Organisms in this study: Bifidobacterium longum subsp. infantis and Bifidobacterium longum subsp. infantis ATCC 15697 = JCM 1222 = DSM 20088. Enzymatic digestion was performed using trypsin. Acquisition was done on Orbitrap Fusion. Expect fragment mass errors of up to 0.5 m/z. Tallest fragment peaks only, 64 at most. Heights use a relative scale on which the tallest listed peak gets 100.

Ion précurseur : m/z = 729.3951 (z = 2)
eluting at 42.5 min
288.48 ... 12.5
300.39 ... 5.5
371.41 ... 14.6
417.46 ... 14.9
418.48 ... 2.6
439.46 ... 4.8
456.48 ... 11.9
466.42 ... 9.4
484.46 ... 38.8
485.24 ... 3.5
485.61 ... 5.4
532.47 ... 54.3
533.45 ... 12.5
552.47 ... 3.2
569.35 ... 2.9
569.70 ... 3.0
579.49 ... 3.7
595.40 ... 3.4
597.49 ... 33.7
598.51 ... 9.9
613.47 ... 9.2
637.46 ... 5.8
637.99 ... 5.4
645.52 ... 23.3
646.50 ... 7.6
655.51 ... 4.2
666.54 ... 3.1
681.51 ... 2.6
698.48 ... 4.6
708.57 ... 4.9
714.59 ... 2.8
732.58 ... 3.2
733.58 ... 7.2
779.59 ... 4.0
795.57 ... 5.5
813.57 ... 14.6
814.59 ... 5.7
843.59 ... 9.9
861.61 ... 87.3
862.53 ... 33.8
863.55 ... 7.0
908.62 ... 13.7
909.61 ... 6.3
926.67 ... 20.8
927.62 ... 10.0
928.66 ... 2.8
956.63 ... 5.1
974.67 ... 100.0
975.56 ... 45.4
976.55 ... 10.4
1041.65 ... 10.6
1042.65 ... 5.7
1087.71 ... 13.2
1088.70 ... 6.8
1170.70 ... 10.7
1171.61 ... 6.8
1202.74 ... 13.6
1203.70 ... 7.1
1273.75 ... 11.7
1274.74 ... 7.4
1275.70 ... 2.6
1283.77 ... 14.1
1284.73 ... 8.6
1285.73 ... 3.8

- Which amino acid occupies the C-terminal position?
  The residue is arginine (R).

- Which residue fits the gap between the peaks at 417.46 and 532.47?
  The peaks are 115.01 apart, matching aspartate (D) with residue mass 115.03.

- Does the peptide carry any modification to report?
  No, none.

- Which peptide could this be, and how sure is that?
  ALADIIESLDELR
ID confidence: almost certain

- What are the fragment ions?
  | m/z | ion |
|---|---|
| 288.48 | y2 |
| 371.41 | b4 |
| 417.46 | y3 |
| 418.48 | y3 M+1 |
| 456.48 | a5 |
| 466.42 | b5-H2O |
| 484.46 | b5 |
| 532.47 | y4 |
| 533.45 | y4 M+1 |
| 579.49 | b6-H2O |
| 597.49 | b6 |
| 598.51 | b6 M+1 |
| 637.46 | y11++ |
| 645.52 | y5 |
| 646.50 | y5 M+1 |
| 708.57 | b7-H2O |
| 714.59 | y6-H2O |
| 732.58 | y6 |
| 795.57 | b8-H2O |
| 813.57 | b8 |
| 814.59 | b8 M+1 |
| 843.59 | y7-H2O |
| 861.61 | y7 |
| 862.53 | y7 M+1 |
| 908.62 | b9-H2O |
| 909.61 | b9-H2O M+1 |
| 926.67 | b9 |
| 927.62 | b9 M+1 |
| 956.63 | y8-H2O |
| 974.67 | y8 |
| 975.56 | y8 M+1 |
| 1041.65 | b10 |
| 1042.65 | b10 M+1 |
| 1087.71 | y9 |
| 1088.70 | y9 M+1 |
| 1170.70 | b11 |
| 1171.61 | b11 M+1 |
| 1202.74 | y10 |
| 1203.70 | y10 M+1 |
| 1273.75 | y11 |
| 1274.74 | y11 M+1 |
| 1283.77 | b12 |
| 1284.73 | b12 M+1 |

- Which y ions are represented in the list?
  y2, y3, y4, y5, y6, y7, y8, y9, y10 and y11.

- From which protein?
  Oligoribonuclease (orn, Q8G3N5, Bifidobacterium longum), residues 171 to 183.

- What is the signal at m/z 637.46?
  For m/z 637.46, the assignment is y11++: the last 11 residues (ADIIESLDELR), charge 2+.

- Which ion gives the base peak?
  m/z 974.67 is labelled y8, which refers to the last 8 residues (IESLDELR), charge 1+.